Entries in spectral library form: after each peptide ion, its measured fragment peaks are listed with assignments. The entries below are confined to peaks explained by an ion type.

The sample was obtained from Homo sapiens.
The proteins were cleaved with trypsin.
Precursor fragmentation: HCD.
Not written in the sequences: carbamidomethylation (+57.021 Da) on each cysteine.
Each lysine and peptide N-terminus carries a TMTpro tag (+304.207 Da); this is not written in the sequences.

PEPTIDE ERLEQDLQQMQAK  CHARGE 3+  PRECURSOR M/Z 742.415
1703.864=6 = b(11)
1675.866=8 = a(11)
1575.811=9 = b(10)
1547.812=16 = a(10)
1444.771=14 = b(9)
1416.784=13 = a(9)
1316.711=29 = b(8)
1299.687=5 = b(8)-NH3
1288.720=17 = a(8)
1188.654=19 = b(7)
1171.629=7 = b(7)-NH3
1150.658=10 = y(7)
1075.570=66 = b(6)
1058.543=22 = b(6)-NH3
1037.573=4 = y(6)
1020.546=5 = y(6)-NH3
960.542=4 = b(5)
909.514=14 = y(5)
892.490=11 = y(5)-NH3
888.459=6 = b(12)++ iso1
887.958=5 = b(12)++
852.437=19 = b(11)++
843.931=4 = b(11)-NH3++
832.485=10 = b(4)
815.458=12 = b(4)-NH3
788.409=18 = b(10)++
781.456=40 = y(4)
736.735=13 = precursor-NH3+++
722.889=72 = b(9)++
714.376=7 = b(9)-NH3++
686.417=10 = b(3)-NH3
658.859=71 = b(8)++
650.416=42 = y(3)
633.390=22 = y(3)-NH3
632.406=8 = y(3)-H2O
594.831=19 = b(7)++
590.360=4 = b(2)
573.333=7 = b(2)-NH3
538.289=100 = b(6)++
529.778=4 = b(6)-NH3++
522.358=67 = y(2)
451.321=65 = y(1)
434.258=8 = b(1)
416.747=7 = b(4)++
388.165=4 = int QQM
305.215=13 = whole tag
295.684=5 = b(2)++
260.106=8 = int QM
Confidence: 99%

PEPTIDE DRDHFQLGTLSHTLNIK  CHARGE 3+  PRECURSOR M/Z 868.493
1711.875=6 = b(12)
1574.824=18 = b(11)
1556.813=22 = b(11)-H2O
1546.827=19 = a(11)
1487.794=18 = b(10)
1459.793=20 = a(10)
1374.718=9 = b(9)
1357.693=7 = b(9)-NH3
1273.660=8 = b(8)
1116.668=15 = y(7)
1103.554=15 = b(6)
1077.580=12 = b(16)++ iso1
1077.073=8 = b(16)++
1075.557=6 = a(6)
1029.635=14 = y(6)
1021.034=42 = b(15)++ iso1
1020.534=28 = b(15)++
1012.029=18 = b(15)-NH3++
975.497=10 = b(5)
963.510=11 = b(14)++
954.505=8 = b(14)-H2O++
947.506=9 = a(5)
906.969=12 = b(13)++
897.964=30 = b(13)-H2O++
892.579=55 = y(5)
862.488=21 = precursor-H2O+++
856.443=27 = b(12)++
847.938=21 = b(12)-NH3++
847.435=17 = b(12)-H2O++
828.432=12 = b(4)
791.531=62 = y(4)
787.916=36 = b(11)++
778.910=34 = b(11)-H2O++
744.400=32 = b(10)++
735.390=10 = b(10)-H2O++
691.371=48 = b(3)
687.858=47 = b(9)++
678.852=29 = b(9)-H2O++
678.448=72 = y(3)
661.421=8 = y(3)-NH3
637.336=20 = b(8)++
608.820=11 = b(7)++
576.345=8 = b(2)
564.405=44 = y(2)
552.281=27 = b(6)++
543.769=8 = b(6)-NH3++
515.325=13 = y(6)++
506.317=11 = y(6)-H2O++
451.321=100 = y(1)
420.242=15 = b(1)
346.188=6 = b(3)++
305.215=23 = whole tag
239.114=13 = int HT
225.098=14 = int SH
197.103=7 = int SH-CO
110.071=90 = imm. H
Confidence: 99%

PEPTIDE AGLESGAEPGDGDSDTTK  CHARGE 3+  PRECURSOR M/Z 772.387
1296.623=28 = y(10)
1278.612=8 = y(10)-H2O
1199.569=9 = y(9)
1181.552=3 = y(9)-H2O
1027.525=22 = y(7)
1019.533=100 = b(8)
1001.522=5 = b(8)-H2O
991.539=23 = a(8)
970.502=9 = y(6)
890.490=74 = b(7)
872.485=5 = b(7)-H2O
862.494=19 = a(7)
855.475=43 = y(5)
837.464=7 = y(5)-H2O
819.454=65 = b(6)
801.438=12 = b(6)-H2O
768.442=29 = y(4)
762.431=26 = b(5)
750.433=6 = y(4)-H2O
744.425=5 = b(5)-H2O
734.438=6 = a(5)
675.400=59 = b(4)
653.416=57 = y(3)
648.816=70 = y(10)++
647.404=7 = a(4)
639.810=19 = y(10)-H2O++
635.408=4 = y(3)-H2O
552.368=64 = y(2)
546.357=65 = b(3)
529.192=7 = int PGDGDS
518.362=13 = a(3)
451.321=67 = y(1)
442.157=48 = int PGDGD
433.274=36 = b(2)
376.253=26 = b(1)
375.115=3 = int DGDS
345.140=5 = int ESGA
345.104=5 = int GDGD
327.130=16 = int PGDG
305.215=18 = whole tag
288.083=3 = int DGD
270.108=31 = int PGD
230.077=3 = int GDG
216.098=7 = int SGA
201.087=9 = int AE
173.056=10 = int GD
155.081=16 = int PG
145.061=7 = int SG
Confidence: 99%

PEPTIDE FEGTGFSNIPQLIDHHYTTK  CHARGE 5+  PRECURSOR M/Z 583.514
1205.624=4 = y(7)
1126.549=7 = b(8)-H2O
1090.598=7 = y(6)
953.538=18 = y(5)
925.470=9 = b(6)-H2O
828.955=57 = y(11)++
819.952=8 = y(11)-H2O++
816.480=33 = y(4)
796.417=17 = b(5)
780.426=7 = y(10)++
778.407=22 = y(18)+++
771.918=10 = y(10)-NH3++
771.425=4 = y(10)-H2O++
739.396=8 = b(4)
716.900=17 = y(9)++ iso1
716.399=17 = y(9)++
704.372=10 = int PQLIDH
660.358=11 = y(8)++ iso1
659.857=10 = y(8)++
653.416=31 = y(3)
638.349=28 = b(3)
603.316=7 = y(7)++
581.326=28 = b(2)
567.311=8 = int PQLID
552.972=9 = y(11)+++
552.369=18 = y(2)
545.803=14 = y(6)++
477.273=12 = y(5)++
452.285=49 = b(1)
451.321=36 = y(1)
424.290=10 = a(1)
366.177=4 = int IDH
349.150=5 = int FSN
339.203=10 = int IPQ
305.215=14 = whole tag
301.129=4 = int HY
275.125=7 = int HH
226.118=29 = int PQ
205.097=7 = int GF
202.082=30 = int SN
198.123=5 = int PQ-CO
177.102=17 = int GF-CO
159.076=4 = int GT
141.066=8 = int GT-H2O
136.076=24 = imm. Y
120.081=100 = imm. F
110.071=26 = imm. H
Confidence: 99%

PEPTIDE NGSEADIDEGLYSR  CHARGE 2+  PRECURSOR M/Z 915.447
1411.630=12 = y(13)
1405.676=4 = b(11)
1377.687=3 = a(11)
1354.609=5 = y(12)
1292.592=7 = b(10)
1267.577=5 = y(11)
1235.569=4 = b(9)
1138.534=13 = y(10)
1106.530=16 = b(8)
1089.499=3 = b(8)-NH3
1067.498=6 = y(9)
1050.474=4 = y(9)-NH3
1049.486=2 = y(9)-H2O
991.498=6 = b(7)
952.469=56 = y(8)
934.454=3 = y(8)-H2O
906.931=10 = precursor-NH3++
906.439=5 = precursor-H2O++
878.416=28 = b(6)
839.387=7 = y(7)
822.360=4 = y(7)-NH3
763.391=7 = b(5)
724.360=100 = y(6)
706.346=7 = y(6)-H2O
692.353=12 = b(4)
664.354=4 = a(4)
595.318=38 = y(5)
578.290=3 = y(5)-NH3
563.310=5 = b(3)
535.316=2 = a(3)
476.279=4 = b(2)
425.211=5 = y(3)
419.258=14 = b(1)
415.181=3 = int ADID
408.186=10 = y(3)-NH3
391.265=5 = a(1)
305.215=6 = whole tag
302.098=3 = int DEG
300.154=3 = int ADI
262.149=4 = y(2)
251.102=3 = int YS
245.124=7 = y(2)-NH3
245.076=2 = int DE
217.082=2 = int SE
187.070=3 = int AD
175.119=23 = y(1)
158.092=7 = y(1)-NH3
157.108=2 = y(1)-H2O
136.075=8 = imm. Y
112.087=4 = imm. R-NH3
Confidence: 99%

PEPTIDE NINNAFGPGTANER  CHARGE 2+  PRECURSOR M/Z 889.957
1360.651=43 = y(13)
1247.573=54 = y(12)
1230.542=16 = y(12)-NH3
1133.531=40 = y(11)
1116.503=15 = y(11)-NH3
1035.548=32 = b(7)
1019.487=41 = y(10)
1018.522=8 = b(7)-NH3
978.531=34 = b(6)
961.502=11 = b(6)-NH3
950.538=14 = a(6)
948.452=63 = y(9)
931.422=14 = y(9)-NH3
881.449=51 = precursor-NH3++
880.950=13 = precursor-H2O++
831.464=55 = b(5)
803.466=18 = a(5)
801.381=67 = y(8)
784.356=27 = y(8)-NH3
760.424=52 = b(4)
744.362=47 = y(7)
727.333=23 = y(7)-NH3
647.314=6 = y(6)
646.386=30 = b(3)
618.386=8 = a(3)
590.287=13 = y(5)
570.250=14 = int PGTANE
532.341=41 = b(2)
504.347=31 = a(2)
489.240=24 = y(4)
472.212=6 = y(4)-NH3
419.258=100 = b(1)
418.203=8 = y(3)
401.176=17 = y(3)-NH3
391.263=16 = a(1)
305.216=27 = whole tag
304.160=9 = y(2)
244.093=6 = int NE
228.133=7 = int IN
175.119=82 = y(1)
158.092=8 = y(1)-NH3
155.081=6 = int GP
120.081=9 = imm. F
112.087=12 = imm. R-NH3
Confidence: 99%